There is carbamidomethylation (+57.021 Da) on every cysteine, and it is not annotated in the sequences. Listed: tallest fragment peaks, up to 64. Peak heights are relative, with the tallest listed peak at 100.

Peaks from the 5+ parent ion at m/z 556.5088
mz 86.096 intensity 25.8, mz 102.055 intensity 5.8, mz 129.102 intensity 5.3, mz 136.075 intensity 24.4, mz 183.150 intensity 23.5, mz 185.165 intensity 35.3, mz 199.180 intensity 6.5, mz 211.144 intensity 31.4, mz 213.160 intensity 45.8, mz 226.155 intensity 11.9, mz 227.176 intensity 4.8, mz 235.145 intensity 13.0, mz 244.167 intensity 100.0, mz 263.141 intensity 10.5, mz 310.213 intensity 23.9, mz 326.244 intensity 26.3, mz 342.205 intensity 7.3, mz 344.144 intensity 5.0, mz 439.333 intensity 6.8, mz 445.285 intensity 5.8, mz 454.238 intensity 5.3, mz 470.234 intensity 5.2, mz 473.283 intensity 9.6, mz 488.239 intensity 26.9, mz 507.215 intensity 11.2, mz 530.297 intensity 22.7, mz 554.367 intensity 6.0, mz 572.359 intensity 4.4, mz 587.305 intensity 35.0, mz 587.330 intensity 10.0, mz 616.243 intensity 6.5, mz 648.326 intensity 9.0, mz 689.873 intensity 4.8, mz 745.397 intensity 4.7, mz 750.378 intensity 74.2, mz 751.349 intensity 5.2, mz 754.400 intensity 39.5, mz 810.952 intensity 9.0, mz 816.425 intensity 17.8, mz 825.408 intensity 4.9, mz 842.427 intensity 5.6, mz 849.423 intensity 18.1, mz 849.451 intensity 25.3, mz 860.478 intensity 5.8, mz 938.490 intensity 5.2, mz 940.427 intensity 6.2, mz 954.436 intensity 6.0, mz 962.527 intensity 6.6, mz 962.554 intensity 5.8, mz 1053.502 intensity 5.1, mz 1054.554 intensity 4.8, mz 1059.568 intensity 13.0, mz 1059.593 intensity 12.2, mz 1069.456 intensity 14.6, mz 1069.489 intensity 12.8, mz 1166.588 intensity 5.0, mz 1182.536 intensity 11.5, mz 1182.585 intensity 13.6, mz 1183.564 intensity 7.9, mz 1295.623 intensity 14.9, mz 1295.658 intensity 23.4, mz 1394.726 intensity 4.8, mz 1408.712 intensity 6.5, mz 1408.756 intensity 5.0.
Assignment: IVLLDESFHPLNELVPLVYVEDPK
Certainty: 0.99
Theoretical neutral mass: 2777.4891 Da | Precursor error: +6.6 ppm | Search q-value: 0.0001 | From protein: Alpha-2-macroglobulin (A2M, Q7SIH1) | Protein positions: 148-171 | Residues the ladder does not order: I1-V2, E6-H9, P10-N12, E21-D22, P23-K24
Marked peaks: immonium L/I (86.096); immonium E (102.055); y1-H2O (129.102); immonium Y (136.075); int(PL-CO) (183.150); a2 (185.165); int(LL-CO) (199.180); int(PL) (211.144); b2 (213.160); y2-H2O (226.155); int(LL) (227.176); int(VY-CO) (235.145); y2 (244.167); int(VY) (263.141); int(LVP) (310.213); b3 (326.244); int(LLD) (342.205); int(VED) (344.144); b4 (439.333); y4-H2O (470.234); y4 (488.239); int(YVED) (507.215); y9^2 (530.297); b5 (554.367); y5 (587.305); b12^2 (689.873); b13-H2O^2 (745.397); y6 (750.378); b13^2 (754.400); b14^2 (810.952); y7 (849.423); b15^2 (860.478); y8 (962.527); b9 (1054.554); y9 (1059.568)

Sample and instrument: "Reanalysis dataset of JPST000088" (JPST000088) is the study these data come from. The specimen is from Homo sapiens. Human dermal fibroblast proteome digested, analysed without prefractionation on a two-meter-long monolithic silica C18 capillary column coupled to a TripleTOF 5600; searched with ProteinPilot, X!Tandem and Comet at 1% FDR. Digestion: trypsin. Source instrument: TripleTOF 5600.